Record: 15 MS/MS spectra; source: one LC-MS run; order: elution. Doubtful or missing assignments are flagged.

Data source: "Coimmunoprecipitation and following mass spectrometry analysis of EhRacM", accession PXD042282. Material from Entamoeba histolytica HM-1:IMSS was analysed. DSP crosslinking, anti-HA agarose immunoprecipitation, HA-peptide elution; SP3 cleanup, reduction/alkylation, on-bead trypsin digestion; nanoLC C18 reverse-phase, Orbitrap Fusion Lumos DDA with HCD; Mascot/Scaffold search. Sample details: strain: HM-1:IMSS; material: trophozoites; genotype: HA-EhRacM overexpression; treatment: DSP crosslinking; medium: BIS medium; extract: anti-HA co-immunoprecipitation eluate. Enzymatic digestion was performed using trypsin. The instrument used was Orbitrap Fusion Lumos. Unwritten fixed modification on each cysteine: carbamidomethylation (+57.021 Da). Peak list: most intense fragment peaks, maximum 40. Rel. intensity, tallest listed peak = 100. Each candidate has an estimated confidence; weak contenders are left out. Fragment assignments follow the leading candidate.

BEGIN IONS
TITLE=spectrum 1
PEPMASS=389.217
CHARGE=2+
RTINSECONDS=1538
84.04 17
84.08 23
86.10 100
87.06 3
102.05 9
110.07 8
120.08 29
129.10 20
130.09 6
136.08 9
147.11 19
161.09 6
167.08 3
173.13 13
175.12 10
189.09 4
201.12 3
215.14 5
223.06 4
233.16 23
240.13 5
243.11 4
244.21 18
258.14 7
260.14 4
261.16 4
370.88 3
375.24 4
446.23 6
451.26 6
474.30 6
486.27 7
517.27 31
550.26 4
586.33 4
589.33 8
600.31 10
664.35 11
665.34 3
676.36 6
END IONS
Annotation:
ion	m/z
Q-NH3 immonium	84.04
K-NH3 immonium	84.08
L/I immonium	86.10
N immonium	87.06
F immonium	120.08
y1-H2O	129.10
y1-NH3	130.09
y1	147.11
a2	233.16
internal-NQ	243.11
y2-NH3	258.14
b2	261.16
y4	446.23
y5	517.27
y6	664.35
Top hit: LFAGNQK (prob. 0.80)
Precursor neutral mass: 776.419 Da

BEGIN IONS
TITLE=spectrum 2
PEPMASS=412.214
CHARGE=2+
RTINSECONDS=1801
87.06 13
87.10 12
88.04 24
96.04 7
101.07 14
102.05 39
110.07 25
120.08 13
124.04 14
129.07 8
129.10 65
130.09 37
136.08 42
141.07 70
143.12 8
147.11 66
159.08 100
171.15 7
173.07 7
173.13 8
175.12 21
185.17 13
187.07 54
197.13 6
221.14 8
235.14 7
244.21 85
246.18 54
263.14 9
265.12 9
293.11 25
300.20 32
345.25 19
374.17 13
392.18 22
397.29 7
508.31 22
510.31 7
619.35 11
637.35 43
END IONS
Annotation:
ion	m/z
E immonium	102.05
y1-H2O	129.10
y1-NH3	130.09
Y immonium	136.08
y1	147.11
a2	159.08
b2	187.07
internal-YV-CO	235.14
y2	246.18
internal-YV	263.14
internal-EY-CO	265.12
internal-EY	293.11
y3	345.25
internal-EYV-H2O	374.17
internal-EYV	392.18
y4	508.31
y5-H2O	619.35
y5	637.35
Top hit: GEEYVVK (prob. 0.95)
Calculated monoisotopic mass: 822.4123 Da
Intensity explained: 61%
Precursor neutral mass: 822.413 Da

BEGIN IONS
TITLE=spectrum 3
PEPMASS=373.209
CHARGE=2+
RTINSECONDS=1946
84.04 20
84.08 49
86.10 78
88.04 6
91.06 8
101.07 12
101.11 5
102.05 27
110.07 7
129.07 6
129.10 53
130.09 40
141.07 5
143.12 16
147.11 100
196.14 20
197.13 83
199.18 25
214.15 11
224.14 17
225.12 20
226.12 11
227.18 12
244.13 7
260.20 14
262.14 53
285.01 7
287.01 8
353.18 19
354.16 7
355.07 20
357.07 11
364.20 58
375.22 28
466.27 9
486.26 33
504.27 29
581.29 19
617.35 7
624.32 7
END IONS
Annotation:
ion	m/z
E-H2O immonium	84.04
K-NH3 immonium	84.08
L/I immonium	86.10
D immonium	88.04
K immonium	101.11
E immonium	102.05
y1-H2O	129.10
y1-NH3	130.09
y1	147.11
a3	214.15
b3-H2O	224.14
y2-H2O	244.13
y2	262.14
b4-H2O	353.18
p-H2O++	364.20
y3	375.22
b5-H2O	466.27
y4-H2O	486.26
y4	504.27
b6-H2O	581.29
Top hit: ALGELDK (prob. 0.70) / AGLELDK (prob. 0.10)
Precursor neutral mass: 744.403 Da

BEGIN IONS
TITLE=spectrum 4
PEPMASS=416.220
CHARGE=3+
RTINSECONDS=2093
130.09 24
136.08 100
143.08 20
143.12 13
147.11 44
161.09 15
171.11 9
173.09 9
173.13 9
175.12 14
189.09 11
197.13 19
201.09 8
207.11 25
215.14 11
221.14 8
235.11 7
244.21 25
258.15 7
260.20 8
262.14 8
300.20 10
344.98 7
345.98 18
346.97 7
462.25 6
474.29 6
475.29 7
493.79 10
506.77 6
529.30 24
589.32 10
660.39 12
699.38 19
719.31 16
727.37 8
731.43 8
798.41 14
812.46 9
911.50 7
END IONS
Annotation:
ion	m/z
y1-NH3	130.09
Y immonium	136.08
internal-AA	143.08
internal-AV-CO	143.12
y1	147.11
internal-AV	171.11
internal-AE-CO	173.09
internal-AE	201.09
a2	207.11
b2	235.11
internal-AVS	258.15
y9-H2O++	462.25
y5	475.29
y10++	506.77
y7	699.38
y8	812.46
Top hit: YAAEISHAVSAK (prob. 0.90)
Calculated monoisotopic mass: 1245.6354 Da
Intensity explained: 53%
Precursor neutral mass: 1245.638 Da

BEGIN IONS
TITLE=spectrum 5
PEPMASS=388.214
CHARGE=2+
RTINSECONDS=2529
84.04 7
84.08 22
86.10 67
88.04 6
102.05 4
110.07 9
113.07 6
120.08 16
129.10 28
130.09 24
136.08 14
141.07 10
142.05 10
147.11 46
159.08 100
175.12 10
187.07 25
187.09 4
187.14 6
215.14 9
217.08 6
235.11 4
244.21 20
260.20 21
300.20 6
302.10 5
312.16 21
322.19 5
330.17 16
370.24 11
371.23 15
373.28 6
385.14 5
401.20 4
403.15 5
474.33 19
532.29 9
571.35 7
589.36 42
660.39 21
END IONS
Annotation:
ion	m/z
E-H2O immonium	84.04
K-NH3 immonium	84.08
L/I immonium	86.10
a1	88.04
E immonium	102.05
y1-H2O	129.10
y1-NH3	130.09
y1	147.11
a2	159.08
b2	187.07
internal-SE	217.08
y2	260.20
internal-SEL-H2O	312.16
y6-NH3++	322.19
internal-SEL	330.17
y3	373.28
b4-H2O	385.14
internal-ASEL	401.20
b4	403.15
y5-H2O	571.35
y5	589.36
y6	660.39
Top hit: DASELIK (prob. 0.90)
Calculated monoisotopic mass: 774.4123 Da
Intensity explained: 73%
Precursor neutral mass: 774.413 Da

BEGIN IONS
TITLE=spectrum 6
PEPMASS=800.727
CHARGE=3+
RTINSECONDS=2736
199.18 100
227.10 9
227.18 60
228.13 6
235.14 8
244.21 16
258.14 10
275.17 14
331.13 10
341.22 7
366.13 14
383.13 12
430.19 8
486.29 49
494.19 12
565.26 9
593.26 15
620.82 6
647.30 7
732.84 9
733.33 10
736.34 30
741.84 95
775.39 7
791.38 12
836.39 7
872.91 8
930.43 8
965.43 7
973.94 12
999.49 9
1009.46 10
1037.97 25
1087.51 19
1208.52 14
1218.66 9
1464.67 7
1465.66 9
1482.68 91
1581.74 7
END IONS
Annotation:
ion	m/z
a2	199.18
internal-PE	227.10
b2	227.18
internal-VGA	228.13
y2-NH3	258.14
y2	275.17
internal-GASD	331.13
internal-IVGA	341.22
internal-SDY	366.13
y5	647.30
y12-H2O++	732.84
y12-NH3++	733.33
y12++	741.84
y6	775.39
y13++	791.38
y14++	872.91
y15++	930.43
y16-NH3++	965.43
y16++	973.94
y8	999.49
y17++	1009.46
y18++	1037.97
y19++	1087.51
y12-H2O	1464.67
y12-NH3	1465.66
y12	1482.68
y13	1581.74
Top hit: LIVGASDYVPEEQSHKEQDQK (prob. 0.99)
Calculated monoisotopic mass: 2399.1605 Da
Intensity explained: 75%
Precursor neutral mass: 2399.159 Da

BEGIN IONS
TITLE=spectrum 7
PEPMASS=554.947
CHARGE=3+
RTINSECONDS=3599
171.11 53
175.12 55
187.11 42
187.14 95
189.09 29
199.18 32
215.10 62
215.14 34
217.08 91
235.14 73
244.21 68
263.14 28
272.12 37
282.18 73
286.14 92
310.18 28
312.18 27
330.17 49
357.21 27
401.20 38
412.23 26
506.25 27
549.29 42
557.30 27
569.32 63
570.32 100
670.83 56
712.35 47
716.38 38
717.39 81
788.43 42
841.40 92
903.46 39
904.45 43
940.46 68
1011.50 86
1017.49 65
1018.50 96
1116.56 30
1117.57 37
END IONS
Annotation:
ion	m/z
b2	171.11
y1	175.12
b3	286.14
y2	312.18
y5	569.32
y6	716.38
Top hit: LGDVYVNDAFGTVHR (prob. 0.90)
Calculated monoisotopic mass: 1661.8162 Da
Intensity explained: 15%
Precursor neutral mass: 1661.819 Da

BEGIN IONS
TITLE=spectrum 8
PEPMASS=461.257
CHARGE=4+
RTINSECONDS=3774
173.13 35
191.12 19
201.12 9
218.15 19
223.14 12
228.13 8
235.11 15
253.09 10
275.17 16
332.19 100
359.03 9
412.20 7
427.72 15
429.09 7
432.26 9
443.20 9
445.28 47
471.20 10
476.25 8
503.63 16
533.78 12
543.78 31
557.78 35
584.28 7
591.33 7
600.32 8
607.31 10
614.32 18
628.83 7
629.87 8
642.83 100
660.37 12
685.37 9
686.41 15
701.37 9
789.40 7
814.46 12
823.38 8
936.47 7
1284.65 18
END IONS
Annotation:
ion	m/z
a2	191.12
y2-NH3	201.12
y2	218.15
y5++	223.14
internal-IN	228.13
internal-DH	253.09
y3	275.17
y4	332.19
b7++	427.72
a4	443.20
y5	445.28
b4	471.20
y14+++	503.63
b9++	557.78
b5	584.28
b10++	614.32
y12++	629.87
b11++	642.83
y13++	686.41
b11	1284.65
Top hit: AFDHINRPYLGILGGAK (prob. 0.99)
Calculated monoisotopic mass: 1840.9948 Da
Intensity explained: 68%
Precursor neutral mass: 1840.999 Da

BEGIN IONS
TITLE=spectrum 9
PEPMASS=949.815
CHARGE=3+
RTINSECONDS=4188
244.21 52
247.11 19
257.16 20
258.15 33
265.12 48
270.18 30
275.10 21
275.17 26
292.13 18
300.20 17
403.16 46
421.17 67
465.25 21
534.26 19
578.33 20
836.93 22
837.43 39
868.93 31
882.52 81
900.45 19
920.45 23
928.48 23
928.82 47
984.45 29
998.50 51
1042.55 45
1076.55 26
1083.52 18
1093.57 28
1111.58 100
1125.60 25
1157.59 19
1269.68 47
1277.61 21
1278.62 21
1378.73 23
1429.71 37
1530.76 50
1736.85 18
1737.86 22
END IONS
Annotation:
ion	m/z
y2-H2O	257.16
y2-NH3	258.15
a2	265.12
b2-H2O	275.10
y2	275.17
internal-YQ	292.13
b3-H2O	403.16
b3	421.17
internal-IVDH	465.25
b4	534.26
y15-CH4SO++	836.93
y15++	868.93
y8-CH4SO	920.45
p-CH4SO+++	928.48
y8	984.45
b8	998.50
y9	1083.52
b9-H2O	1093.57
b9	1111.58
y20-CH4SO++	1125.60
y20++	1157.59
y11-CH4SO	1277.61
b22-NH3++	1278.62
b12	1378.73
y15	1736.85
y15 13C	1737.86
Top hit: EYQIVDHLLPGLKEEVM(ox)TM(ox)QSVQK (prob. 0.90)
Calculated monoisotopic mass: 2846.4194 Da
Intensity explained: 60%
Precursor neutral mass: 2846.423 Da

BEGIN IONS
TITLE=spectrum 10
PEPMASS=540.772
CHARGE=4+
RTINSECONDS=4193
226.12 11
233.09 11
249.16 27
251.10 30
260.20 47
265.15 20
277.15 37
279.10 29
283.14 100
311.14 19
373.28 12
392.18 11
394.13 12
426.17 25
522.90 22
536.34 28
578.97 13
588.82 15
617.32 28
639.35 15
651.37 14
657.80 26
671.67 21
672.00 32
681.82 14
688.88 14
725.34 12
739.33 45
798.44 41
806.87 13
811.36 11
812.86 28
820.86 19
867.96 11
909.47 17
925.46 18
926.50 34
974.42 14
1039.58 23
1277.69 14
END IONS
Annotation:
ion	m/z
internal-YL-CO	249.16
internal-YD-CO	251.10
y2	260.20
internal-YL	277.15
internal-YD	279.10
a2	283.14
b2	311.14
y3	373.28
internal-DYL	392.18
internal-YDD	394.13
b3	426.17
y4	536.34
y14+++	578.97
y9++	588.82
y15+++	617.32
y10++	639.35
y5	651.37
y16+++	671.67
y16+++ 13C	672.00
b11++	681.82
y11++	688.88
y6	798.44
b13++	812.86
y14++	867.96
y7-NH3	909.47
y15++	925.46
y7	926.50
y8	1039.58
y10	1277.69
Top hit: FYDDDKVTHLQFDYLIK (prob. 0.99)
Calculated monoisotopic mass: 2159.0575 Da
Intensity explained: 78%
Precursor neutral mass: 2159.059 Da

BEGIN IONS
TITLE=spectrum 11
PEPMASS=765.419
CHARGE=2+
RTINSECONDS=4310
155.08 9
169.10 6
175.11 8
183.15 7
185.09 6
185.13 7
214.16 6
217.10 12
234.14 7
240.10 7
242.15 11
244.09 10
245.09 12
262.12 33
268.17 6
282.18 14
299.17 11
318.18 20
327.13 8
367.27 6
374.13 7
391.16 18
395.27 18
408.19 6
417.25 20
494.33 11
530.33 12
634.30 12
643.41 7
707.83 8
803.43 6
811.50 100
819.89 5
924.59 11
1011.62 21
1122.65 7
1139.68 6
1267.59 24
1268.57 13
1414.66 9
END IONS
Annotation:
ion	m/z
internal-PA	169.10
internal-AL	185.13
internal-NE	244.09
b2-NH3	245.09
b2	262.12
internal-IPA	282.18
y3	318.18
b3-NH3	374.13
b3	391.16
internal-IPAL	395.27
y4	417.25
internal-PALLV	494.33
y5	530.33
y6	643.41
y8	811.50
y9	924.59
y10	1011.62
y11-NH3	1122.65
y11	1139.68
Top hit: FNEQSIPALLVGNK (prob. 0.99)
Calculated monoisotopic mass: 1528.8249 Da
Intensity explained: 65%
Precursor neutral mass: 1528.823 Da

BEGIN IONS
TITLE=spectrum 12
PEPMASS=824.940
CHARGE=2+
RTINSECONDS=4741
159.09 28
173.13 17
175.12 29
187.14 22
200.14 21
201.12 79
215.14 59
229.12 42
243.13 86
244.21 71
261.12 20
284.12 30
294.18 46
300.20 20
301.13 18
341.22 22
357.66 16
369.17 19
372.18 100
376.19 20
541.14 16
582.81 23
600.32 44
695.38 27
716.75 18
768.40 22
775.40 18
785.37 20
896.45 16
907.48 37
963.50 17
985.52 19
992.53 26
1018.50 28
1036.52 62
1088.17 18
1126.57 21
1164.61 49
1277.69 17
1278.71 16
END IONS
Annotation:
ion	m/z
a2	215.14
b2	243.13
y2	294.18
b3	372.18
y9++	582.81
y12++	768.40
y7	907.48
y8-H2O	1018.50
y8	1036.52
y9	1164.61
y10	1277.69
Top hit: LEEIKEIEEEIFK (prob. 0.99)
Calculated monoisotopic mass: 1647.8607 Da
Intensity explained: 41%
Precursor neutral mass: 1647.865 Da

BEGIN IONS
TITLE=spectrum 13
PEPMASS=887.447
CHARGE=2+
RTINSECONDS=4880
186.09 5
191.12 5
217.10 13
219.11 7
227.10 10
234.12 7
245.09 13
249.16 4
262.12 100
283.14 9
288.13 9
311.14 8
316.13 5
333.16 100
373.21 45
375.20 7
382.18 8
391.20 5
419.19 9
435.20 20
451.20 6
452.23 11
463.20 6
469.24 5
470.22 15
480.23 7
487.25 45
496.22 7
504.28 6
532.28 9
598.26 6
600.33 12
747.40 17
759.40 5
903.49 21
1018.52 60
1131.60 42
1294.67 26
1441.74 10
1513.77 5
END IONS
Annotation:
ion	m/z
a2	283.14
b2	311.14
b3	382.18
y6	747.40
Top hit: YFAGSRPTFARCVNK (prob. 0.45)
Precursor neutral mass: 1772.879 Da
Likely interfering peptide: FNAFYLNGVFINPEK (2+), giving b2 262.12, b3 333.16, y3 373.21, b4 480.23, y4 487.25, y5 600.33, y8 903.49

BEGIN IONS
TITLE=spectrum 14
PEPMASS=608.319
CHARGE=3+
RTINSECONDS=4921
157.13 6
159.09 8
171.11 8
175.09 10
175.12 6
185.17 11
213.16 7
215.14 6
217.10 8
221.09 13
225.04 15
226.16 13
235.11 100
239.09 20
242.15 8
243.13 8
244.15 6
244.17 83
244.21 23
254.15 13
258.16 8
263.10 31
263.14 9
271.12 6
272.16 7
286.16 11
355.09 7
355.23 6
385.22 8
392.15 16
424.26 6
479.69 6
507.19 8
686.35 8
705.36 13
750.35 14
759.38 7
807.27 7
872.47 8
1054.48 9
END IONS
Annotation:
ion	m/z
W immonium	159.09
y2-H2O	226.16
y2	244.17
b3-H2O	254.15
b3	272.16
internal-VWV	385.22
y6	705.36
y9	1054.48
Top hit: ASIVWVIGEYSQM(ox)VPK (prob. 0.90)
Calculated monoisotopic mass: 1821.9335 Da
Intensity explained: 27%
Precursor neutral mass: 1821.935 Da

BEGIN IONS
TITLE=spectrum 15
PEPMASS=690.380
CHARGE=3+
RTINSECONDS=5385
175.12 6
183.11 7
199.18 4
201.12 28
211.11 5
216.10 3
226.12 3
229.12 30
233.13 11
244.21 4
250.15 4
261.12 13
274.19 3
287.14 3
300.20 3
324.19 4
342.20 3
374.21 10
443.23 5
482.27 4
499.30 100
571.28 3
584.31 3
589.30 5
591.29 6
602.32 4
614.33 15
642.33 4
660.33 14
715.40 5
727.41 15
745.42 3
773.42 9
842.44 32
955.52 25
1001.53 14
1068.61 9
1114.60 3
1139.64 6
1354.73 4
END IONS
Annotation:
ion	m/z
y1	175.12
a2	201.12
b2-H2O	211.11
internal-SQ	216.10
internal-PQ	226.12
b2	229.12
internal-PY-CO	233.13
y4++	250.15
internal-PY	261.12
y2	274.19
internal-SQA	287.14
b3-H2O	324.19
b3	342.20
internal-IPY	374.21
y4-NH3	482.27
y4	499.30
b5-H2O	584.31
internal-PYLSQ	589.30
b5	602.32
y5	614.33
internal-PYLSQA	660.33
b6	715.40
y6	727.41
y7	842.44
y8	955.52
b9	1001.53
y9	1068.61
b10	1114.60
y10	1139.64
y12	1354.73
Top hit: EVIPYLSQALLDLDPQVR (prob. 0.99)
Calculated monoisotopic mass: 2068.1205 Da
Intensity explained: 89%
Precursor neutral mass: 2068.118 Da